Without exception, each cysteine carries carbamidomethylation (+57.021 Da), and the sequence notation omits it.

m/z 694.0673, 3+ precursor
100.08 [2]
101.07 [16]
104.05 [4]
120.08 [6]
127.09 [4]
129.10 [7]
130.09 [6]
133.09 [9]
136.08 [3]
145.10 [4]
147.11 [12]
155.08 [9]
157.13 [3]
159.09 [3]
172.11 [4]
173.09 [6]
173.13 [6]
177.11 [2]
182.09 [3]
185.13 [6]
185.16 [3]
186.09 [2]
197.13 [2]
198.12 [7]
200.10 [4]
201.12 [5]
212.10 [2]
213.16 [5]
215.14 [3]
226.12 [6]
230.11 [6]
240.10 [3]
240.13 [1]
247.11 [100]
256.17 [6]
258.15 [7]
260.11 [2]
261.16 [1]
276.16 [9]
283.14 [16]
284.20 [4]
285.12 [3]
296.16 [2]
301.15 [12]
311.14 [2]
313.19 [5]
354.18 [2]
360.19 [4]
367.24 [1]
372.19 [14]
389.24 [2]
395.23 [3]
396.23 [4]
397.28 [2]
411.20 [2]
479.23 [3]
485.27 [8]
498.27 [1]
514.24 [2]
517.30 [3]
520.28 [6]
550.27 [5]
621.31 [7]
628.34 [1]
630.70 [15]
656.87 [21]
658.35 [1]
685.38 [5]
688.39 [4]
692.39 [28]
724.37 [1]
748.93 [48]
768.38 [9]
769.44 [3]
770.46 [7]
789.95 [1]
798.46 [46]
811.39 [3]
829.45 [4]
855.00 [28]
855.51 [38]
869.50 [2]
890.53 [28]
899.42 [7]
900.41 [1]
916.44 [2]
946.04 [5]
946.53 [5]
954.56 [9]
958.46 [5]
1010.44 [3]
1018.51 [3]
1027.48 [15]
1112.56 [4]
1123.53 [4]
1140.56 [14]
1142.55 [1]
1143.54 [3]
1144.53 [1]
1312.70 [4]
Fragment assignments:
y1 +K 147.11
y2 +Q[Deamidated] 276.16
y3 +I 389.24
y4 +Q 517.30
y11^2 656.87
y12^2 +A 692.39
y13^2 +L 748.93
y14^2 +V 798.46
y15^2 +L 855.00
y16^2 +A 890.53
y17^2 +Q 954.56
b2 +AT 173.09
b3 +Q 301.15
b4 +A 372.19
b5 +L 485.27
y1-H2O 129.10
y1-NH3 130.09
y2-H2O 258.15
y14-NH3^2 789.95
y17-NH3^2 946.04
b2-H2O 155.08
b3-H2O 283.14
b4-H2O 354.18
a2 145.10
prec-NH3^3 688.39
internal AL-CO 157.13
internal QA-CO 172.11
internal AL 185.13
internal LV-CO 185.16
internal QA 200.10
internal TQ-H2O 212.10
internal LV 213.16
internal TQ 230.11
internal ALV 284.20
internal QAL 313.19
internal ALVL 397.28
imm(Q) 101.07
y15^2+i 855.51
Best hit: ATQALVLAPTRELAQQIQ[Deamidated]K, 0.99
Calculated mass: 2079.1688 Da; Share of listed intensity explained: 56%; Protein: Eukaryotic initiation factor 4A-I (EIF4A1, P60842); Species: Homo sapiens; Measured neutral mass: 2079.180 Da; Stretches of unproven order: A1-T2, P9-Q15

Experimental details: The sample originates from Homo sapiens. The digestion used trypsin. Precursors were fragmented using HCD.